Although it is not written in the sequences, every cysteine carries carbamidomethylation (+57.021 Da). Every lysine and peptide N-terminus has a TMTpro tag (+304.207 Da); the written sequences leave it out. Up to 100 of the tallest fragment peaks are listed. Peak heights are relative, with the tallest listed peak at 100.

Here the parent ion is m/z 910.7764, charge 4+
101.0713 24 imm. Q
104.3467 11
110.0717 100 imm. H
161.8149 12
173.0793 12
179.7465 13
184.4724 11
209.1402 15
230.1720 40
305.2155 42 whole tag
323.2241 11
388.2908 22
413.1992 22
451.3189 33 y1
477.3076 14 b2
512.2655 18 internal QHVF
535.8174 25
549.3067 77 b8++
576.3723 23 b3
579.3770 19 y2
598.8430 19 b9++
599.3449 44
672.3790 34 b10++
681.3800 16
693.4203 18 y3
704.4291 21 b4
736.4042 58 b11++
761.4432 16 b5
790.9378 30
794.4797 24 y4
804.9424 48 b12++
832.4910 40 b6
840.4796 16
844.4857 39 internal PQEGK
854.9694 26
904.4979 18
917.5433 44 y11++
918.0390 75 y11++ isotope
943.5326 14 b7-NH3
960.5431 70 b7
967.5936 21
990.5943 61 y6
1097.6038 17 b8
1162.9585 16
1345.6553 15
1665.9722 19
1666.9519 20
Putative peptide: ATVQGAQHVFQHVVPQEGKPVTNQK (99%)
Calculated monoisotopic mass: 3639.0467 Da | Precursor error: +8.2 ppm | Share of listed intensity explained: 69% | Backbone bonds with an ion: 17 of 24 | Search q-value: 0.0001 | Source protein: Bleomycin hydrolase (Blmh, Q8R016) | Location: 44-68 | Taxon: Mus musculus | Stretches of unproven order: A1-T2, P15-K19, P20-V21

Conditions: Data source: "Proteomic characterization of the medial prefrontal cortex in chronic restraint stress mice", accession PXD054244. The specimen is from Mus musculus. Experimental condition: material: medial prefrontal cortex. Cleaved with trypsin. Instrument | Orbitrap Fusion Lumos.